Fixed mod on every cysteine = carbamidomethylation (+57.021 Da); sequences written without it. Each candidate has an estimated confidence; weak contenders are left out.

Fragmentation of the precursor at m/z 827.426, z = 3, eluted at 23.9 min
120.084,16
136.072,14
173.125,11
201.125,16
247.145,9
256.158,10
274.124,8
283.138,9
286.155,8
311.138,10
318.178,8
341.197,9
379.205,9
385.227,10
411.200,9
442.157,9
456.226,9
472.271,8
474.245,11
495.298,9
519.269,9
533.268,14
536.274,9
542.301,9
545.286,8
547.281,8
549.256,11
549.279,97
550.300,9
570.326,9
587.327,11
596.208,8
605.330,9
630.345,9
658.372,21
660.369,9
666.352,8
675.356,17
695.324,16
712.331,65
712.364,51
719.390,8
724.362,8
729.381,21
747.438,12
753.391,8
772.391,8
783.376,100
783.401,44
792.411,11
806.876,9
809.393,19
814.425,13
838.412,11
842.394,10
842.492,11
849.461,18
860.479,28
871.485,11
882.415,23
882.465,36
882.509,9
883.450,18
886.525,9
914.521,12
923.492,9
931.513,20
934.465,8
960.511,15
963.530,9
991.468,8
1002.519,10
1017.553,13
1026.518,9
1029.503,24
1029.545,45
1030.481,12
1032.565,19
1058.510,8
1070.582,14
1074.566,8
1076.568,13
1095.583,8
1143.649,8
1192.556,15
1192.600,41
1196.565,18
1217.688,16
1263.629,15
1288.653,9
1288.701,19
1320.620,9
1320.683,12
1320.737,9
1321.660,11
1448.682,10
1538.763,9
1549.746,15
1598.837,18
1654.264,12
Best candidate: TVFGSLAALATGAGAYFVAYPYNR
Est. probability: 0.99
Mods: none
Backbone bonds with an ion: 13 of 23
Observed mass: 2479.256 Da
Order taken from the database: T1-V2, F3-L6, A7-L9, G12-A13, P21-R24
Annotated peaks: 783.376 (y6), 549.279 (y4), 712.331 (y5), 1029.545 (y20-18^2), 1192.600 (y9), 860.479 (b9), 1029.503 (y8), 729.381 (b8-18), 931.513 (b10), 1032.565 (b11), 1288.701 (b15), 1598.837 (b17), 695.324 (y5-17), 201.125 (b2), 1549.746 (y14), 1263.629 (y10), 173.125 (a2), 587.327 (b6-18), 842.492 (b9-18), 311.138 (int. YF), 1448.682 (y13), 247.145 (int. VF), 605.330 (b6), 1320.620 (y11), 1058.510 (y21-17^2), 318.178 (int. FVA)

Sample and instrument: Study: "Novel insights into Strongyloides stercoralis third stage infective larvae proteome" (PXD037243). organism=Strongyloides stercoralis. Protease used: trypsin. What were the spectra measured on? TripleTOF 5600.